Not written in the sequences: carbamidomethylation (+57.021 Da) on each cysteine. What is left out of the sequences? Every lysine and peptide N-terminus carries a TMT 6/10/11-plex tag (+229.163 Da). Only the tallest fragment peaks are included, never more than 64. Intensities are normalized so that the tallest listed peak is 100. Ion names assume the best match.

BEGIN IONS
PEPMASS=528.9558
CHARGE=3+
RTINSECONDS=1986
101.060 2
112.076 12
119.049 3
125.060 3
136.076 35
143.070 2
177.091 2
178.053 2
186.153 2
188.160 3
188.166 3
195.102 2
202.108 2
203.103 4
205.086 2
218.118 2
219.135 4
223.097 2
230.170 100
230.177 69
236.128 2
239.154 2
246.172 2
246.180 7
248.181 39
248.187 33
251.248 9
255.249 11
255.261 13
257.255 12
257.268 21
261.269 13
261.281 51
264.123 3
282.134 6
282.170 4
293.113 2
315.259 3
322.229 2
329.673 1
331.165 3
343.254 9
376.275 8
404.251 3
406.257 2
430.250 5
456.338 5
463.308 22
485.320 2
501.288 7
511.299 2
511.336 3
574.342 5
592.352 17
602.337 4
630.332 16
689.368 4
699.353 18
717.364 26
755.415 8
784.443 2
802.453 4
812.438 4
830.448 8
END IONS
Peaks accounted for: 376.275 [y1 +K], 463.308 [y2 +S], 592.352 [y3 +Q[Deamidated]], 755.415 [y4 +Y], 430.250 [b2 +AE], 501.288 [b3 +A], 630.332 [b4 +E], 717.364 [b5 +S], 830.448 [b6 +L], 574.342 [y3-H2O], 699.353 [b5-H2O], 812.438 [b6-H2O], 602.337 [a4], 689.368 [a5], 802.453 [a6], 136.076 [imm. Y], 230.170 [tag ion]
Suggested sequence: AEAESLYQ[Deamidated]SK (prob. 99%)
Molecular formula: C64[13C]8H115N13[15N]2O24; Calculated monoisotopic mass: 1583.8448 Da; Precursor error: +0.5 ppm; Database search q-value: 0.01; Source protein: Keratin, type II cytoskeletal 1 (KRT1, P04264)

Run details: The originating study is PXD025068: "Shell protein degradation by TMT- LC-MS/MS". The sample comes from Spondylus gaederopus. The sample: material: shell powder; extract: intracrystalline proteins, acid-soluble and acid-insoluble matrix combined; treatment: artificial ageing by heating at 110 °C; tmt channels: heating times 0, 1, 2, 4, 8, 16, 24, 48, 96, 240 h plus blank. The digest was prepared with trypsin. Acquisition was done on Q Exactive HF.